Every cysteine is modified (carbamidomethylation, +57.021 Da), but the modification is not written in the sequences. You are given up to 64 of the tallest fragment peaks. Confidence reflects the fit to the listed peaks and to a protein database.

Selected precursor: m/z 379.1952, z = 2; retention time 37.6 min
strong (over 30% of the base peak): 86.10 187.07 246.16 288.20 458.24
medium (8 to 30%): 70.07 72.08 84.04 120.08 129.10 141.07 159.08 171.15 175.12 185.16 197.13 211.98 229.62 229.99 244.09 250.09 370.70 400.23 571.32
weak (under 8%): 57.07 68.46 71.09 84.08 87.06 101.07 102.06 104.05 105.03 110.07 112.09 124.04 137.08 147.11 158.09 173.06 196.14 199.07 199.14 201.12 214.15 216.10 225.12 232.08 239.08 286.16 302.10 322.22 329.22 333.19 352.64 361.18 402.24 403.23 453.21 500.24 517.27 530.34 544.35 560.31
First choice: GELPDAR
Match probability: 98%
Modified residues: none; Measured neutral mass: 756.376 Da; Order not shown by the fragments: G1-E2
Annotation:
70.07,imm P
84.04,imm E-H2O
86.10,imm L/I
102.06,imm E
112.09,imm R-NH3
158.09,y1-NH3
159.08,a2
175.12,y1
187.07,b2
229.62,y4^2+
246.16,y2
286.16,y5^2+
361.18,y3
458.24,y4
571.32,y5

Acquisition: organism=Pseudomonas aeruginosa PAO1. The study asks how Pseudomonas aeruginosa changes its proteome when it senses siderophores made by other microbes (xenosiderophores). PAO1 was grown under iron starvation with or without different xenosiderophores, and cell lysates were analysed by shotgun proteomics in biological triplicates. The digestion used trypsin. Measured on Q Exactive.